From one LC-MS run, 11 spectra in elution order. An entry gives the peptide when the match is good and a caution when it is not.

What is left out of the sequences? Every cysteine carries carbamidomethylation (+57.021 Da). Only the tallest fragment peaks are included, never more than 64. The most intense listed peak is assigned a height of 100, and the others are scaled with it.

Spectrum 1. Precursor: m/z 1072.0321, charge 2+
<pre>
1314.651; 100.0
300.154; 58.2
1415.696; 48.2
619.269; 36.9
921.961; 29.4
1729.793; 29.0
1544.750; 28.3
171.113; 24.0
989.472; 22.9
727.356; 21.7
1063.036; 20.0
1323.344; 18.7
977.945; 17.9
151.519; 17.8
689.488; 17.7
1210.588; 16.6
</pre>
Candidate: AVEIGQETPDIELKGDNGEK via the M+1 peak - 0.90
Calculated mass: 2141.0488 Da
Observed mass: 2142.050 Da (M+1 peak)
Fragment matches:
171.113 b2
300.154 b3
619.269 y6
727.356 b7
921.961 y17 2+
989.472 y9
1063.036 p-NH3 2+
1314.651 y12
1415.696 y13
1544.750 y14
1729.793 y16

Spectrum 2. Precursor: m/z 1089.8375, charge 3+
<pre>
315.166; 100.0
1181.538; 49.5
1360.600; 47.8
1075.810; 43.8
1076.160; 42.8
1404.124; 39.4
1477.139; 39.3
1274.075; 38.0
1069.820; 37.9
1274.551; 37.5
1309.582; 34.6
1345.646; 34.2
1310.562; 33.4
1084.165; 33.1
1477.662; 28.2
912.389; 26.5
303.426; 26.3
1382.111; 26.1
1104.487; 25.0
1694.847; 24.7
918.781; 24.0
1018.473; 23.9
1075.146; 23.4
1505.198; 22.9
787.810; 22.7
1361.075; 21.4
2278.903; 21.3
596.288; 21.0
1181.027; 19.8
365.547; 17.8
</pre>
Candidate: SQVFSTAADNQTAVDIHVLQGERPMSADNK + a calcium ion in place of two protons (+37.947 Da) (site open) - 0.40
Observed mass: 3266.491 Da
Fragment matches:
315.166 b3
912.389 b17 2+
1018.473 b19 2+
1084.165 p-NH3 3+
1104.487 y10
1181.027 y21 2+
1181.538 y21 2+ 13C
1274.075 y23 2+
1309.582 y24 2+
1345.646 y12
1477.139 y27 2+
1694.847 y15

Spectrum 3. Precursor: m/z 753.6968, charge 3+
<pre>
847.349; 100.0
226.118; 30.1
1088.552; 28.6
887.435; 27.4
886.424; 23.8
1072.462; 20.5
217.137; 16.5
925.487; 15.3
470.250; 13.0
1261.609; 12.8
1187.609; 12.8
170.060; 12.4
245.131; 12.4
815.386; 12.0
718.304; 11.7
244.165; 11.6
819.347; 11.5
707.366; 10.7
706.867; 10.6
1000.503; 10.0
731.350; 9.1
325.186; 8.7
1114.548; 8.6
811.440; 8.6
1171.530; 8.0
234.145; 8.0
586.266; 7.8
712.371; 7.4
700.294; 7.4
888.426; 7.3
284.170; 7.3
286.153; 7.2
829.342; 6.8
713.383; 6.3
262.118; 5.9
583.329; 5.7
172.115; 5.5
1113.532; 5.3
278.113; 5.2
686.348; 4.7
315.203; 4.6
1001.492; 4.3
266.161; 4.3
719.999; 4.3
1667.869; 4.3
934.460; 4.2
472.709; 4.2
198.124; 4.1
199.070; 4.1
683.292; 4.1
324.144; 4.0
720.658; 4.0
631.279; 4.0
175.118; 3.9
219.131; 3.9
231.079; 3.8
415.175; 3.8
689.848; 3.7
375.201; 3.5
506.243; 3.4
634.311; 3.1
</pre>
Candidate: M(+15.99)T(-18.01)IETGSEPQVYNVEIWHK - 0.35; or M(+15.99)TIE(-18.01)TGSEPQVYNVEIWHK - 0.20; or M(+15.99)TIET(-18.01)GSEPQVYNVEIWHK - 0.15; or M(+15.99)TIETGS(-18.01)EPQVYNVEIWHK - 0.15
Observed mass: 2258.069 Da
Fragment matches (best match):
198.124 internal PQ-CO
226.118 internal PQ
231.079 b2
266.161 y2-H2O
278.113 internal YN
284.170 y2
324.144 internal WH
325.186 internal PQV
470.250 y3
583.329 y4
631.279 b6
700.294 b7-H2O
706.867 y11 2+
707.366 y11 2+ 13C
712.371 y5
718.304 b7
811.440 y6
819.347 a8
829.342 b8-H2O
847.349 b8
925.487 y7
1072.462 b10
1088.552 y8
1171.530 b11
1187.609 y9

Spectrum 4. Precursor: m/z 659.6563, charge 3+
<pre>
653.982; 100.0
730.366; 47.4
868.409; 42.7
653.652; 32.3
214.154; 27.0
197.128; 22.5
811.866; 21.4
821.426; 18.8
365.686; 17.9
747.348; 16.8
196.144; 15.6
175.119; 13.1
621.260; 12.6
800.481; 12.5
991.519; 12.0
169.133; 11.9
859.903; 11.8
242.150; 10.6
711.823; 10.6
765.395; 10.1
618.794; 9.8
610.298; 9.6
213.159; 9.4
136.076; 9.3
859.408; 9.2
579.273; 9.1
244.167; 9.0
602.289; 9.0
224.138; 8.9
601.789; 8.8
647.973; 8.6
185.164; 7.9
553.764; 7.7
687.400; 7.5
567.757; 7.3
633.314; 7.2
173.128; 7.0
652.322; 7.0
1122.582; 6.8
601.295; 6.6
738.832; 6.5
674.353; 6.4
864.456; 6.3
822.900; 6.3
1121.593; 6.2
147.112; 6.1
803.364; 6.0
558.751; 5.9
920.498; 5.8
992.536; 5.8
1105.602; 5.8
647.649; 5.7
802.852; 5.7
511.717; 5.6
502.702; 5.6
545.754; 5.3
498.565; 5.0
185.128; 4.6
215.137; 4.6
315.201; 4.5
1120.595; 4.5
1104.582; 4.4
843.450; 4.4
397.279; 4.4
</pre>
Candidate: QIIEAGEGQGLIPCGLGAR and a calcium ion in place of two protons (+37.947 Da), position not fixed by the fragments - 0.40
Observed mass: 1975.947 Da
Fragment matches:
175.119 y1
214.154 a2
224.138 b2-H2O
242.150 b2
365.686 y7 2+
579.273 y17 3+
633.314 y6
653.652 p-H2O 3+
653.982 p-NH3 3+
711.823 y14 2+
730.366 y7
738.832 y15-NH3 2+
747.348 y15 2+
811.866 y16 2+
843.450 y8
859.408 y17-H2O 2+
859.903 y17-NH3 2+
868.409 y17 2+

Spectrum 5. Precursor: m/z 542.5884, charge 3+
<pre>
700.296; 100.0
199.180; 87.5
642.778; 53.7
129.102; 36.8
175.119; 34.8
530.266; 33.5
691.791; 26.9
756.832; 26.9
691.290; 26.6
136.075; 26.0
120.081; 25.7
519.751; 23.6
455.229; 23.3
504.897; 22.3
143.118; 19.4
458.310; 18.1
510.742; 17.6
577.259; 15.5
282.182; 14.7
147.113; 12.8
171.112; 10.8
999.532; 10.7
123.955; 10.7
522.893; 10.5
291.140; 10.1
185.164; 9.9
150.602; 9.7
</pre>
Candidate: LIDMDEVGQEAVLR + a calcium ion in place of two protons (+37.947 Da) (site open) - 0.90
Observed mass: 1624.743 Da
Fragment matches:
143.118 internal AV-CO
171.112 internal AV
175.119 y1
199.180 a2
455.229 y8 2+
458.310 y4
504.897 y13 3+
510.742 y9-H2O 2+
519.751 y9 2+
577.259 y10 2+
642.778 y11 2+
691.290 y12-H2O 2+
691.791 y12-NH3 2+
700.296 y12 2+
756.832 y13 2+

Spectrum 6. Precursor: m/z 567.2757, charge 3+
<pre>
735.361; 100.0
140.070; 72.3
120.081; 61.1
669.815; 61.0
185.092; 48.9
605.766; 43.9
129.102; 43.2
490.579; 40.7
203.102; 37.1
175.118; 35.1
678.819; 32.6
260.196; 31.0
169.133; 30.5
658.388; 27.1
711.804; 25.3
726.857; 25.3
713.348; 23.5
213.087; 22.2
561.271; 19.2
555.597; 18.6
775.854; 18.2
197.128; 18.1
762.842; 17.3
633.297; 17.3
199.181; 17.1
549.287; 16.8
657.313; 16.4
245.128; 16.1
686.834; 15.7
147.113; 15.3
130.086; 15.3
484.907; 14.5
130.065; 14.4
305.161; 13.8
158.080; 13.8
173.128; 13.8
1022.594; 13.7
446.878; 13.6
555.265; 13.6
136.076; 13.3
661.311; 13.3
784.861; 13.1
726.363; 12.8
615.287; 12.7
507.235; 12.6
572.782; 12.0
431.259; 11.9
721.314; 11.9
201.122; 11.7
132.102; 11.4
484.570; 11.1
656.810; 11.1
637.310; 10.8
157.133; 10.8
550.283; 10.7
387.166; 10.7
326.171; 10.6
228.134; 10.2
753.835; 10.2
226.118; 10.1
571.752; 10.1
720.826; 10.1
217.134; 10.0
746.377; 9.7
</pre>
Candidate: ETPVELEFTQIDKL plus a calcium ion in place of two protons (+37.947 Da), site not determined - 0.25
Observed mass: 1698.805 Da
Fragment matches:
120.081 imm(F)
132.102 y1
203.102 a2
213.087 b2-H2O
260.196 y2
326.171 internal PVE
490.579 y12 3+
507.235 y8-H2O 2+
561.271 p-H2O 3+
572.782 y9 2+
686.834 y11 2+
726.363 y12-H2O 2+
726.857 y12-NH3 2+
735.361 y12 2+
775.854 b13-H2O 2+
784.861 b13 2+

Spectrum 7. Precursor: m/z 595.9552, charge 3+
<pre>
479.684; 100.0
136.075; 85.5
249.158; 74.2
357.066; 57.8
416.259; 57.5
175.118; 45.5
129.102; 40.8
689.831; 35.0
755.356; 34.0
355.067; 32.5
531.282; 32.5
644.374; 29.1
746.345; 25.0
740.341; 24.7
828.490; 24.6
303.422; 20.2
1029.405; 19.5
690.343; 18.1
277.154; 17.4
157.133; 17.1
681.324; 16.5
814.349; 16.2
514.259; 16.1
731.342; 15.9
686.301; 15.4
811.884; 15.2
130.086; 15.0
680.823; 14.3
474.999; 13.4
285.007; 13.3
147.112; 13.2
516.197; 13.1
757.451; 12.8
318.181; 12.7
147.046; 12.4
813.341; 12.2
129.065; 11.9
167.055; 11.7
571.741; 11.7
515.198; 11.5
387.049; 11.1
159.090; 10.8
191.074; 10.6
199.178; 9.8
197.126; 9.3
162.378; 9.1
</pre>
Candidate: YLMGVGSPDALIDGALR and a calcium ion in place of two protons (+37.947 Da), position not fixed by the fragments - 0.90
Observed mass: 1784.844 Da
Fragment matches:
129.065 internal GA
136.075 imm(Y)
175.118 y1
249.158 a2
277.154 b2
416.259 y4
514.259 y5-NH3
531.282 y5
644.374 y6
680.823 y14-H2O 2+
681.324 y14-NH3 2+
689.831 y14 2+
746.345 y15-H2O 2+
755.356 y15 2+
757.451 y7
811.884 y16 2+
828.490 y8
1029.405 b10

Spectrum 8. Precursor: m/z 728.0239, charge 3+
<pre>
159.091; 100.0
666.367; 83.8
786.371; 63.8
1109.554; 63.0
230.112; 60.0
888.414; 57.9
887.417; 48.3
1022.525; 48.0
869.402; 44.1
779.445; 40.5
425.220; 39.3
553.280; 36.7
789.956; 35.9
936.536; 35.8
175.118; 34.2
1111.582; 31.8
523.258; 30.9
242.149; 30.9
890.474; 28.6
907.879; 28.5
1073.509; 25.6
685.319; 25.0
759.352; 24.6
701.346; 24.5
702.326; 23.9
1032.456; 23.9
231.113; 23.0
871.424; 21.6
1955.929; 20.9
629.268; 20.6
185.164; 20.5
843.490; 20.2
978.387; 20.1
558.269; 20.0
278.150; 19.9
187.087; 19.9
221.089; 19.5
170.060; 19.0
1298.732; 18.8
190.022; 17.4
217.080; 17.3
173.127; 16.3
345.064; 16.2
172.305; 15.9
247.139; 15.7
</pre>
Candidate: TN(+0.98)GQRVETWSDQILQFMK - 0.98
Calculated mass: 2181.0525 Da
Precursor mass error: -1.2 ppm
Observed mass: 2181.050 Da
Fragment matches:
159.091 imm(W)
217.080 b2
242.149 internal QI
278.150 y2
425.220 y3
553.280 y4
558.269 b5
629.268 b11-H2O 2+
666.367 y5
702.326 b12 2+
779.445 y6
786.371 b7
869.402 b8-H2O
887.417 b8
890.474 y7-NH3
1022.525 y8
1073.509 b9
1109.554 y9

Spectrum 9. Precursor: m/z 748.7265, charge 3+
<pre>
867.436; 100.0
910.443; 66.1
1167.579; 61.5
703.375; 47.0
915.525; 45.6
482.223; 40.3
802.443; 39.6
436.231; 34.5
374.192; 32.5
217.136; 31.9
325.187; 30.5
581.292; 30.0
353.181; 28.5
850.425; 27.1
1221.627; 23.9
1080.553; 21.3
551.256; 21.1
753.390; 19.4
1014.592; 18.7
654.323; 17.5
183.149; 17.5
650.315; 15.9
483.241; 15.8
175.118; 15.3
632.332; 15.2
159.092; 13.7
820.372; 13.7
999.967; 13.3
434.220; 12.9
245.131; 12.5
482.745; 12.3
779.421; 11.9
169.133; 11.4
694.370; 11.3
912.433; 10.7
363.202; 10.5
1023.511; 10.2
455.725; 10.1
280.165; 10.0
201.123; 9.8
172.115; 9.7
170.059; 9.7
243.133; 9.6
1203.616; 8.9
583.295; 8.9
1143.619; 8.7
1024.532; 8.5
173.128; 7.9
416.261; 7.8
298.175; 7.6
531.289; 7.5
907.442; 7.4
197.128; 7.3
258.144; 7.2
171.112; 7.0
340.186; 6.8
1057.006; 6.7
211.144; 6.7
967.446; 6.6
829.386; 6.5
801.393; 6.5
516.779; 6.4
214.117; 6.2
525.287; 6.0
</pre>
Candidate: APIEGWVNPLSGLYPVDFNR - 0.90
Calculated mass: 2243.1375 Da
Precursor mass error: +9.0 ppm
Observed mass: 2243.158 Da
Fragment matches:
159.092 imm(W)
169.133 internal PV-CO
171.112 internal GL
173.128 internal LS-CO
175.118 y1
183.149 internal PI-CO
197.128 internal PV
201.123 internal LS
211.144 internal PI
214.117 internal VN
243.133 internal IE
258.144 internal LSG
280.165 internal PLS-H2O
298.175 internal PLS
325.187 internal NPL
340.186 internal PIE
374.192 y6 2+
436.231 y3
455.725 y7 2+
551.256 y4
654.323 b6
753.390 b7
867.436 b8
910.443 y7
1023.511 y8
1080.553 y9
1167.579 y10
1203.616 b12-H2O
1221.627 b12

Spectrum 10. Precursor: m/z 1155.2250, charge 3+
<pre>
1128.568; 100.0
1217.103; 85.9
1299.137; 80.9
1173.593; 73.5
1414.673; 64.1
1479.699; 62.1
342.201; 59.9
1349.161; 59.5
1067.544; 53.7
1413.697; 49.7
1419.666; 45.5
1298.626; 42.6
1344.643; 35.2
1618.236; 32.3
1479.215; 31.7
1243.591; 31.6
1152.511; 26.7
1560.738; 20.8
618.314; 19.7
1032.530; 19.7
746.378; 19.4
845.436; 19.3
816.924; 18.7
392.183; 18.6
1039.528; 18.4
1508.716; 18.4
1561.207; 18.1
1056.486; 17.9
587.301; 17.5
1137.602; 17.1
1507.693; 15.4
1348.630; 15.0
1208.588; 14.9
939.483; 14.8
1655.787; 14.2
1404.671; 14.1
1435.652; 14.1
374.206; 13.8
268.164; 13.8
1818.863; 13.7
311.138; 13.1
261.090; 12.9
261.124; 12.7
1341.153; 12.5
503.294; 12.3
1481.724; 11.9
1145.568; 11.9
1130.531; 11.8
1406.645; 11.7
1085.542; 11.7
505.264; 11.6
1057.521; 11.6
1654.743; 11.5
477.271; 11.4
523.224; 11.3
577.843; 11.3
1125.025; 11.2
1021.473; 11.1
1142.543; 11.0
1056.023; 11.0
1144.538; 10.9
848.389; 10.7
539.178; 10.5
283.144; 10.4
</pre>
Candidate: ILDYMETYSPDAWMLNYSNPAAIVAEATRR via the M+2 peak - 0.90
Calculated mass: 3460.6432 Da
Observed mass: 3462.653 Da (M+2 peak)
Fragment matches:
342.201 b3
392.183 internal LDY
477.271 a4
505.264 b4
523.224 internal LDYM
539.178 internal DYME
577.843 y11 2+
816.924 y15 2+
848.389 b7-H2O
1067.544 y19 2+
1173.593 y21 2+
1208.588 y22-NH3 2+
1217.103 y22 2+
1298.626 y23 2+
1299.137 y23 2+ 13C
1349.161 y24 2+
1404.671 y25-H2O 2+
1413.697 y25 2+
1479.215 y26 2+
1560.738 y27 2+
1618.236 y28 2+

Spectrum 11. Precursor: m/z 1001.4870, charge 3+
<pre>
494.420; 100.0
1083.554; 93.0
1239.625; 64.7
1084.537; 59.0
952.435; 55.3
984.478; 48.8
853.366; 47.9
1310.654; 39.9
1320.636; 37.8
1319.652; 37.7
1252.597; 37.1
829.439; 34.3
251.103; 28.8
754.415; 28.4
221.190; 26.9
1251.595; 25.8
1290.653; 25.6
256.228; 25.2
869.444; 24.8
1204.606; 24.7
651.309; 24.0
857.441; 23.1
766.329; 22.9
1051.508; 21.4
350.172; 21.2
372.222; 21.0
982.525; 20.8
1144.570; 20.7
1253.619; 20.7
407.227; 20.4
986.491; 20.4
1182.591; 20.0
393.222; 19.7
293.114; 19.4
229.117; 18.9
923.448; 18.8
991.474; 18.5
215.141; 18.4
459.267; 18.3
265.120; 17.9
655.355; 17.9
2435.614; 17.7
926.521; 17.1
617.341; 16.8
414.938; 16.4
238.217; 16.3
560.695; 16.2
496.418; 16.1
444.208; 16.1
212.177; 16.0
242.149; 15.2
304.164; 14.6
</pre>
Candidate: IMDGQMLNELSSEELAGVVDDVYVFAR via the M+2 peak - 0.90
Calculated mass: 2999.4256 Da
Observed mass: 3001.439 Da (M+2 peak)
Fragment matches:
242.149 internal LAG
393.222 y3
444.208 internal NELS
655.355 y5
754.415 y6
869.444 y7
984.478 y8
1083.554 y9
1182.591 y10
1239.625 y11
1310.654 y12

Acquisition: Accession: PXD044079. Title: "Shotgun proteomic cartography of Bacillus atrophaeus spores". Sample: Bacillus atrophaeus ATCC 9372. Experimental condition: strain: ATCC 9372; material: spores; extract: SDS-PAGE single band, trypsin digest. For digestion, trypsin was used. MS/MS acquired on Q Exactive HF.